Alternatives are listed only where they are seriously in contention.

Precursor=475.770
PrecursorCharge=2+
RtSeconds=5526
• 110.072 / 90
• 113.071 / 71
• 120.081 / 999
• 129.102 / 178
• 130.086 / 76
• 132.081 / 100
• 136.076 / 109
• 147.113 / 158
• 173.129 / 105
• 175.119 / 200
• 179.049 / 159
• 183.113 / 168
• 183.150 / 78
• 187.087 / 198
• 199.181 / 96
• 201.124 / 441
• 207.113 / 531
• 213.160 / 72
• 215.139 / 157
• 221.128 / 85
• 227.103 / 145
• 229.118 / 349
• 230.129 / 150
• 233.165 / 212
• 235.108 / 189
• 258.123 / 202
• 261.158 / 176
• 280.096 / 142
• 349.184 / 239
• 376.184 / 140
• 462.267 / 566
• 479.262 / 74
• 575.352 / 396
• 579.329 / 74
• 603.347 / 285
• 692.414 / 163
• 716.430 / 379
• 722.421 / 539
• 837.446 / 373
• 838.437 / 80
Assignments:
120.081  F immonium
175.119  y1
201.124  a2
229.118  b2
233.165  int FL-CO
261.158  int FL
349.184  y3
376.184  b3
462.267  y4
575.352  y5
722.421  y6
837.446  y7
Sequence: LDFLLSSR
Est. probability: 99%
Elemental formula: C43H71N11O13; Explained intensity: 52%; Bond coverage: 6 of 7; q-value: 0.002; Measured neutral mass: 949.525 Da

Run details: Enzyme: trypsin. Frag. method: HCD.